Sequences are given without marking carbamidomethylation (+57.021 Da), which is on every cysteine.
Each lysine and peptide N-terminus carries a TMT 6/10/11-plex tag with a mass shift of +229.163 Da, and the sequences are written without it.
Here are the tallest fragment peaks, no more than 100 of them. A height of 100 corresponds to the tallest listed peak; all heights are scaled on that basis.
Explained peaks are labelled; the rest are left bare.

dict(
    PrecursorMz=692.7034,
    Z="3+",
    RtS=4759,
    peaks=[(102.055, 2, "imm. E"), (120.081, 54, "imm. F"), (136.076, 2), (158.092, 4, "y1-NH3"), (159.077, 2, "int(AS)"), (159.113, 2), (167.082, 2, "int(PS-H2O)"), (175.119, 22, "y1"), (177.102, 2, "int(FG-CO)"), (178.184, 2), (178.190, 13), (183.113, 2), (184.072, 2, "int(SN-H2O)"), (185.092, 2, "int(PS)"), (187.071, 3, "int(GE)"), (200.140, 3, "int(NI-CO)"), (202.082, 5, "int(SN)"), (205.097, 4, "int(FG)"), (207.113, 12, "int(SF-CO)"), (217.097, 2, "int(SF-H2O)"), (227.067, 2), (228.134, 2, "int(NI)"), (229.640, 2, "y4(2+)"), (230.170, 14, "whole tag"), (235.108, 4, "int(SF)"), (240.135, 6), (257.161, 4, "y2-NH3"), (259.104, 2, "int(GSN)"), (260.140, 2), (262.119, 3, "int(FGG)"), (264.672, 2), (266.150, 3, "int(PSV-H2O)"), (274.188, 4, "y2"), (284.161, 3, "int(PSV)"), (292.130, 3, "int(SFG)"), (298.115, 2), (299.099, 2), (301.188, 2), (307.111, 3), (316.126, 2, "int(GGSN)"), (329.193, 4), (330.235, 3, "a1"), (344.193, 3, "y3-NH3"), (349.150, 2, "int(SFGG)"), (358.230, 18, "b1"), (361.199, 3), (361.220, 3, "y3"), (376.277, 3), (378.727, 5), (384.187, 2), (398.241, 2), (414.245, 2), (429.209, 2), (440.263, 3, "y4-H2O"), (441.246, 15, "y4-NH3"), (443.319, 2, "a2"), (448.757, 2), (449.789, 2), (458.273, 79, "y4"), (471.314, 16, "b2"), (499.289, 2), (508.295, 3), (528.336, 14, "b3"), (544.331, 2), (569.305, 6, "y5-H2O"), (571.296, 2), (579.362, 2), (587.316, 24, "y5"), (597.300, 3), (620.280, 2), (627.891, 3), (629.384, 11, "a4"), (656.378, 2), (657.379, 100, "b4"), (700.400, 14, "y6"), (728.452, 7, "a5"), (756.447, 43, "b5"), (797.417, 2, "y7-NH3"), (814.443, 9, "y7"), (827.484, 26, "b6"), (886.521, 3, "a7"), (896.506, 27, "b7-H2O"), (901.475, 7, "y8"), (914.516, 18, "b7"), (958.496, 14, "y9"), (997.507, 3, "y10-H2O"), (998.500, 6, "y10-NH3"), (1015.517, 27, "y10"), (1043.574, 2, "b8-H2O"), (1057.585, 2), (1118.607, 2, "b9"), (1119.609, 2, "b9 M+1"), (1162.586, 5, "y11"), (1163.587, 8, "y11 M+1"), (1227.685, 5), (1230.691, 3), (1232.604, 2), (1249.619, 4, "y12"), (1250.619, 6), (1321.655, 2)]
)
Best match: QLGEVASFGGSNIEPSVR (99%)
Elemental formula: C87[13C]4H147N24[15N]O30
Theoretical neutral mass: 2075.0850 Da
Mass error: +1.6 ppm
Explained intensity: 86%
Backbone bonds with an ion: 17 of 17
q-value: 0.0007
Protein: Dystrophin (DMD, P11532)
Precursor neutral mass: 2075.088 Da
Order not fixed by the main ion series: none

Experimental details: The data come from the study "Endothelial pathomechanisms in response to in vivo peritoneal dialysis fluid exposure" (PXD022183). In terms of species, the sample is from Homo sapiens. Proteolysis: trypsin. MS2 spectra: HCD, acquired on Q Exactive.